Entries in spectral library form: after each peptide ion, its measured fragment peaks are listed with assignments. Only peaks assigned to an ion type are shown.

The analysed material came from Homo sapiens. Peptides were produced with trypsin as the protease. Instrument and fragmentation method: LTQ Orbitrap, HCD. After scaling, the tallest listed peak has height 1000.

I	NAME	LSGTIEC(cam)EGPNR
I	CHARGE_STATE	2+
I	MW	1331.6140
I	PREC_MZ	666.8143
173.1284 195 a2
175.1187 138 y1
201.1236 205 b2
228.0974 99 internal SGT-18
240.1342 95 b3-18
243.1335 78 internal IE
246.1084 137 internal SGT
341.1817 263 b4-18
359.1922 82 b4
369.1882 72 y3-17
386.2136 107 y3
426.2091 100 y4-17
443.2356 536 y4
572.2791 177 y5
732.3083 637 y6
843.3410 173 y7-18
861.3503 1000 y7
974.4346 459 y8
1075.4866 88 y9
1132.5016 423 y10
1219.5350 234 y11
Probability correct: 0.99